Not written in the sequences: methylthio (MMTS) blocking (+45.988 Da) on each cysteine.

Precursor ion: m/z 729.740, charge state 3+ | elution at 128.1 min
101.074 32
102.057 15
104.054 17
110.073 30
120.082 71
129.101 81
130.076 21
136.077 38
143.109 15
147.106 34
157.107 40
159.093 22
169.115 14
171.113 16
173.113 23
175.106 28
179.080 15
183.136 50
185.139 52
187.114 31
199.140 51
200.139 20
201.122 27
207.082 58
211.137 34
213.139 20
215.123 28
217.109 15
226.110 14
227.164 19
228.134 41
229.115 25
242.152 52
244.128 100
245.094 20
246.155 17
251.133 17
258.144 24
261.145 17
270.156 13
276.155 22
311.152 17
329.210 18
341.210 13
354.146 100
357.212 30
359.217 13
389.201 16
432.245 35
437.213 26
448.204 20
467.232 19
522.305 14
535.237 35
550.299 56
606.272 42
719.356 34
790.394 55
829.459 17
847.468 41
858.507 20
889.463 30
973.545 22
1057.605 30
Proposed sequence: ADLHLPSLPIIQVAIASGDEK
Assignment confidence: 99%
Also possible: -
Modifications: none
Molecular formula: C98H163N25O31
Calculated monoisotopic mass: 2186.1947 Da
Cleavages seen: 11 of 20
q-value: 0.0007
Peak identities:
- H immonium, 110.073
- y1-H2O, 129.101
- y2-H2O, 258.144
- y2, 276.155
- b4, 437.213
- y4, 448.204
- a5, 522.305
- y5, 535.237
- b5, 550.299
- y6, 606.272
- y7, 719.356
- y8, 790.394
- b8-H2O, 829.459
- b8, 847.468
- y9, 889.463
- b10, 1057.605

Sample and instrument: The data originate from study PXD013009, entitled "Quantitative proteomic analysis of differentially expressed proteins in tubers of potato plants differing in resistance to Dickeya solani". Material from Solanum tuberosum was analysed. Recorded for this sample: material: tuber tissue. Peptides were produced with trypsin as the protease. Instrument of acquisition: Q Exactive.